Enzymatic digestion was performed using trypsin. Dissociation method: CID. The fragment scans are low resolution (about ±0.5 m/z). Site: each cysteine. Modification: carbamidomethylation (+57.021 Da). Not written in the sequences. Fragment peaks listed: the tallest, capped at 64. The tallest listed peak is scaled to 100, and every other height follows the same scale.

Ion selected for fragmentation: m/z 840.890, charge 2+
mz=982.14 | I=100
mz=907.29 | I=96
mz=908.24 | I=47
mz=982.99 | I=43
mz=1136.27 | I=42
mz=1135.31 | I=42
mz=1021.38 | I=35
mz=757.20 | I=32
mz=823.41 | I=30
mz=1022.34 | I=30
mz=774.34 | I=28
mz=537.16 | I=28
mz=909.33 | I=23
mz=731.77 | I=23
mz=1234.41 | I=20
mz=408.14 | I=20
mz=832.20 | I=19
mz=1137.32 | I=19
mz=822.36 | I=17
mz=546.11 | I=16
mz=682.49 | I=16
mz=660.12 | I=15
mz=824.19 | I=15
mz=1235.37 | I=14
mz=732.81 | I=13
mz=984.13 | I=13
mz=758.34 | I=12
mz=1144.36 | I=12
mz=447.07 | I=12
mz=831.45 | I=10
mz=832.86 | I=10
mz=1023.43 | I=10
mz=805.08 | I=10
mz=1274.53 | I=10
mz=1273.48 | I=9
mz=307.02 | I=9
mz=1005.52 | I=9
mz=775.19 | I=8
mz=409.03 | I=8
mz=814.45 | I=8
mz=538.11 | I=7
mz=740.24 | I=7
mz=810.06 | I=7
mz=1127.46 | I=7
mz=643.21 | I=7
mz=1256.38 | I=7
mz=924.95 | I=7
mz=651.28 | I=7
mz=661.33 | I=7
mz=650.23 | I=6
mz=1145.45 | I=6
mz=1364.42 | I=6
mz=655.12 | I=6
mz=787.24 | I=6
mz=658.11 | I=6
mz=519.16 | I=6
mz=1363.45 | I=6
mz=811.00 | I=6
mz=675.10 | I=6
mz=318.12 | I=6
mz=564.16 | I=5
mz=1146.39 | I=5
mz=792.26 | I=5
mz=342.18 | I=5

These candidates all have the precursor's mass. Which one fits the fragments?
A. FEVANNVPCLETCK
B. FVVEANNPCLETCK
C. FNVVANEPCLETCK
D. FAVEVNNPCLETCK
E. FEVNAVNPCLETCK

(D)
Matches (b and y ions) = 12 for A, 13 for B, 10 for C, 19 for D and 11 for E.

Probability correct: 99%
Ion assignments:
- y2, 307.02
- b3, 318.12
- y3, 408.14
- b4, 447.07
- y4-H2O, 519.16
- y4, 537.16
- y4 13C, 538.11
- b5, 546.11
- b6-NH3, 643.21
- y5, 650.23
- b6, 660.12
- y11++, 682.49
- y12++, 731.77
- b7-NH3, 757.20
- b7-NH3 13C, 758.34
- b7, 774.34
- b7 13C, 775.19
- y6-H2O, 792.26
- y7, 907.29
- y7 13C, 908.24
- y8, 1021.38
- b10-NH3, 1127.46
- y9, 1135.31
- b10, 1144.36
- b10 13C, 1145.45
- y10, 1234.41
- y10 13C, 1235.37
- b11-NH3, 1256.38
- b11, 1273.48
- y11, 1363.45
- y11 13C, 1364.42